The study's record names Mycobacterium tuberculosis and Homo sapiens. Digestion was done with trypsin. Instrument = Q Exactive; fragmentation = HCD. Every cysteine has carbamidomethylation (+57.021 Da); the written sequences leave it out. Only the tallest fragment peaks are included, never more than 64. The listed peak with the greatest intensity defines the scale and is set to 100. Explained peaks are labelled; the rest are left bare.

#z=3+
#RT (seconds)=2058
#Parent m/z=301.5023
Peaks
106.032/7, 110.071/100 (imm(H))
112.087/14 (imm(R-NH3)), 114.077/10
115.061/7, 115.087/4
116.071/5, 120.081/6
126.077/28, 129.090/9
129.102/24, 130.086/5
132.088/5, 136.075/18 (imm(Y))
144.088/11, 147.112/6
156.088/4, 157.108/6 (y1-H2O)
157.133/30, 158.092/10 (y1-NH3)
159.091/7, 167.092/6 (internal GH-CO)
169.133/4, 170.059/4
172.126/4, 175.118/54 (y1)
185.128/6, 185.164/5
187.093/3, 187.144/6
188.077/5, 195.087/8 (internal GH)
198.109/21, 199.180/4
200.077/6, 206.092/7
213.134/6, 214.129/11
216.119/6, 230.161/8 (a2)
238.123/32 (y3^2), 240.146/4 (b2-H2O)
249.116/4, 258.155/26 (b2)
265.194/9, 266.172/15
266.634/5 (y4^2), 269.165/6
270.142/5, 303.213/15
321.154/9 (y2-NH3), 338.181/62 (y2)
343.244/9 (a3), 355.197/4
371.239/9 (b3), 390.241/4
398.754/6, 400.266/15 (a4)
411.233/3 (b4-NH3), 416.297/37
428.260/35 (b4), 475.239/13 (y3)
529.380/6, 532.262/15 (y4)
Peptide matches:
1) RTLGHYR	0.99
Calculated monoisotopic mass: 901.4882 Da | Intensity explained: 55% | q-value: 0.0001 | Protein: Eosinophil peroxidase (EPX, P11678) | Taxon: Homo sapiens | Measured neutral mass: 901.485 Da | Order not fixed by the main ion series: R1-T2